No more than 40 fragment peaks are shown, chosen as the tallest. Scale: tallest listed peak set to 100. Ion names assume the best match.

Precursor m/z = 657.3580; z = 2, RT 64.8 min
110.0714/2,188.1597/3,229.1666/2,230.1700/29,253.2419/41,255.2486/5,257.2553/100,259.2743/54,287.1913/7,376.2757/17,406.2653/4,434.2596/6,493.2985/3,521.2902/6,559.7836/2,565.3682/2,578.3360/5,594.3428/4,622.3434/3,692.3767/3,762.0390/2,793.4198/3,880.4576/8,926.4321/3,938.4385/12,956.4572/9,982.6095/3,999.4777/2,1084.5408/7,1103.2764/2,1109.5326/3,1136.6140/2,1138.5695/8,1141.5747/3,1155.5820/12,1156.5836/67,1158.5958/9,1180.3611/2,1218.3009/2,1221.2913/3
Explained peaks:
y1 376.2757
y4 692.3767
y5 793.4198
y6 880.4576
b1 287.1913
b2 434.2596
b3 521.2902
b4 622.3434
b7 938.4385
a2 406.2653
a3 493.2985
a4 594.3428
cleaved tag 230.1700
Top candidate: (+229.16)-GFSTD(+57.02)SGK(+229.16)
Certainty: favoured

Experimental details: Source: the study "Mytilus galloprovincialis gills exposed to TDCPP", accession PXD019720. Species of origin: Mytilus galloprovincialis. Recorded for this sample: run type: fraction series; material: gills; mixed conditions: control, solvent control (acetone) and TDCPP 10 µg/L at 7 and 28 days; extract: high pH reversed-phase peptide fraction; fraction: fraction 5. The proteins underwent trypsin digestion. Measurements were performed with LTQ Orbitrap Elite as the instrument.